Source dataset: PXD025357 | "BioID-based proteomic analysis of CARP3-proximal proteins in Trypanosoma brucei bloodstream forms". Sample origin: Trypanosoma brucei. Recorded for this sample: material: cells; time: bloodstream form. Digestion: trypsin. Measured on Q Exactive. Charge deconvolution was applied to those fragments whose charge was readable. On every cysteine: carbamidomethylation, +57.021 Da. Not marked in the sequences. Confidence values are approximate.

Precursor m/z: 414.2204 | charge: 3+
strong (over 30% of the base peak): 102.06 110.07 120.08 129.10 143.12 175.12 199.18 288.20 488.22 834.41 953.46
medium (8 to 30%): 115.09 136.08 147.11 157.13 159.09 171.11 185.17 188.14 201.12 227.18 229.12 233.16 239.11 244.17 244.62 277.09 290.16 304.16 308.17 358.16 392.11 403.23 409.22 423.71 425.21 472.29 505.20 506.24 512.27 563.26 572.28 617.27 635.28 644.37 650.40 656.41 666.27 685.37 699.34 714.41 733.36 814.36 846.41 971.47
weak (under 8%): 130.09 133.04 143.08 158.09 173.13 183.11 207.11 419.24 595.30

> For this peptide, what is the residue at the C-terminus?
The residue is arginine (R).

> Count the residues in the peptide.
11 amino acid residues.

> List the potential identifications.
VGIHTGLCDIR - confident, 99%

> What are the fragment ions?
110.07: immonium H, 129.10: a2, 133.04: immonium C(cam), 158.09: y1-17, 175.12: y1, 288.20: y2, 308.17: int. GIH, 403.23: y3, 409.22: int. GIHT, 563.26: y4, 733.36: y6, 834.41: y7, 953.46: b9, 971.47: y8

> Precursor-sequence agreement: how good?
Calc. m/z 414.2204, error 0.0 ppm.

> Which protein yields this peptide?
Receptor-type adenylate cyclase ESAG 4 (ESAG4, Q26721), residues 1022 to 1032; it is shared, with other genes numbering 12.

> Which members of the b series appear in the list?
b9.